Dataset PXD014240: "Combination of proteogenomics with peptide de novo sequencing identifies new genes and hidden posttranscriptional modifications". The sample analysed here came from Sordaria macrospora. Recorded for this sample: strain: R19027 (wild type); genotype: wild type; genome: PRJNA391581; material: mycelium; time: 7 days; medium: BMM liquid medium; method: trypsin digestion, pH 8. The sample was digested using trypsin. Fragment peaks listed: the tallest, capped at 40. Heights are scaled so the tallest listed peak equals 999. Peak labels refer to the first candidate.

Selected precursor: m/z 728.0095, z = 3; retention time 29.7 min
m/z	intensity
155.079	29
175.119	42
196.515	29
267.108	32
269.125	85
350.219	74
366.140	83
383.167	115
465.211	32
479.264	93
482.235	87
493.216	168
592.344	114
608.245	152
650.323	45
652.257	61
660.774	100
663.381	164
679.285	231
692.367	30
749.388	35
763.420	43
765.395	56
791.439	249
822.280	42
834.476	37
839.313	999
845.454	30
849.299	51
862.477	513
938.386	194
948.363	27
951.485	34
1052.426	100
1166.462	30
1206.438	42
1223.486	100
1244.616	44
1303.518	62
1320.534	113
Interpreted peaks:
175.119  y1
493.216  y4
608.245  y5
679.285  y6
839.313  y7
938.386  y8
1052.426  y9
1166.462  y10
1223.486  y11
1320.534  y12
660.774  y12^2
350.219  b3
479.264  b4
592.344  b5
663.381  b6
791.439  b7
862.477  b8
822.280  y7-NH3
1303.518  y12-NH3
652.257  y12-NH3^2
845.454  b8-NH3
267.108  HE internal
269.125  PGN internal
383.167  PGNN internal
482.235  PGNNV internal
Candidate peptides: {"VLHELAQAPGNNVC(+57.02)ADC(+57.02)SAR": 0.99}
Molecular formula: C88H144N30O31S2
Calculated mass: 2181.0055 Da
Precursor error: +0.5 ppm
Matched intensity: 86%
From protein: UBA domain-containing protein 3 (SMACR_03221, A0A8S9A4S8)
Location: 16-35
Taxon: Sordaria macrospora